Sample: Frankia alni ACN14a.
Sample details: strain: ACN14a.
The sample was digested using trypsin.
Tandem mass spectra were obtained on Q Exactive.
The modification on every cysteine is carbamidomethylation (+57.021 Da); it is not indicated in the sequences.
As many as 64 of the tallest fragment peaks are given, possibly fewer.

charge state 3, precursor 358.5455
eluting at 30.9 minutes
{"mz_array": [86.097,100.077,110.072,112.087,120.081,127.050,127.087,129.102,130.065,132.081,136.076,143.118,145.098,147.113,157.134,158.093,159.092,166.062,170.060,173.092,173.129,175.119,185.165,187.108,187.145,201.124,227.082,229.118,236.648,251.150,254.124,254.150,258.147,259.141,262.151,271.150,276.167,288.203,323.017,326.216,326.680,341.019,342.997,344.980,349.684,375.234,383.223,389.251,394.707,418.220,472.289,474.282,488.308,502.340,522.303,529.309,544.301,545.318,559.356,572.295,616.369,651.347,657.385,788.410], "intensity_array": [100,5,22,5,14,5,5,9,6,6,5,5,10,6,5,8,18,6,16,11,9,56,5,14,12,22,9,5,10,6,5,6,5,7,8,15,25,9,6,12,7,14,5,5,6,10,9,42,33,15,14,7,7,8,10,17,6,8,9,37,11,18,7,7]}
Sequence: NRFPGIITR
Assignment confidence: 0.99
Not ruled out: none close
Formula: C48H80N16O12
Calculated mass: 1072.6142 Da
Precursor error: +0.5 ppm
Matched intensity: 43%
Protein match: Molybdenum binding protein (modA, Q0RC93)
Neutral mass: 1072.615 Da
Annotation: Imm-L/I = 86.097; Imm-R-NH3 = 112.087; Imm-F = 120.081; y_1-NH3 = 158.093; y_1 = 175.119; b_2-NH3 = 254.124; y_2-NH3 = 259.141; b_2 = 271.150; y_2 = 276.167; y_3 = 389.251; b_3 = 418.220; y_4 = 502.340; a_5 = 544.301; y_5 = 559.356; b_5 = 572.295